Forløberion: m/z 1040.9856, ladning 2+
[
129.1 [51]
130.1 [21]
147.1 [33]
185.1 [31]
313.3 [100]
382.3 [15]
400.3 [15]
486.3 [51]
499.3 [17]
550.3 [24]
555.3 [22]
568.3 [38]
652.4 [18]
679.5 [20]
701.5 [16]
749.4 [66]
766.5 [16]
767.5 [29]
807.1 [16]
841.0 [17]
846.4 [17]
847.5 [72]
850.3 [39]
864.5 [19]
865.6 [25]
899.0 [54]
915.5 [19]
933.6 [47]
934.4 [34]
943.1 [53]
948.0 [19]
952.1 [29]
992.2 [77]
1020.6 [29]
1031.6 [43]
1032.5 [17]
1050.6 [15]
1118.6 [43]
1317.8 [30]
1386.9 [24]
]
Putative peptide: VSPSKS[+79.9663]PSLSPSPPS[+79.9663]PLEK (strong, 95%)
Monoisotopic mass: 2079.9531 Da
From protein: Microtubule-associated protein 1B (MAP1B, P46821)
Position in protein: 1251-1269
Neutral mass: 2079.957 Da
Residues the ladder does not order: V1-S2, P3-K5, S6-S8, P11-S12, P13-S15, P16-E18
Ions assigned:
[
129.1 [51] y(1)-H2O
130.1 [21] none
147.1 [33] y(1)
185.1 [31] none
313.3 [100] none
382.3 [15] none
400.3 [15] none
486.3 [51] y(4)
499.3 [17] b(5)
550.3 [24] none
555.3 [22] y(5)-H3PO4
568.3 [38] b(6)-H3PO4
652.4 [18] y(6)-H3PO4
679.5 [20] none
701.5 [16] none
749.4 [66] y(7)-H3PO4 or b(15)-H3PO4++
766.5 [16] none
767.5 [29] none
807.1 [16] y(15)-H3PO4++
841.0 [17] none
846.4 [17] none
847.5 [72] y(7)
850.3 [39] b(8)
864.5 [19] none
865.6 [25] b(9)-H3PO4
899.0 [54] y(17)-H3PO4++
915.5 [19] none
933.6 [47] y(9)-H3PO4
934.4 [34] none
943.1 [53] none
948.0 [19] y(17)++
952.1 [29] none
992.2 [77] parent-H3PO4++
1020.6 [29] y(10)-H3PO4
1031.6 [43] y(9)
1032.5 [17] y(9) isotope
1050.6 [15] b(10)
1118.6 [43] y(10)
1317.8 [30] y(13)-H3PO4
1386.9 [24] none
]

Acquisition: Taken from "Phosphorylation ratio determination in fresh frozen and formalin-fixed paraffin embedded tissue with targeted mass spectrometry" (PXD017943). Derived from Homo sapiens. Recorded for this sample: material: fresh frozen brain tissue; clinical group: glioblastoma multiforme. The spectra were recorded on Orbitrap Fusion Lumos. Fragment tolerance: 0.5 m/z.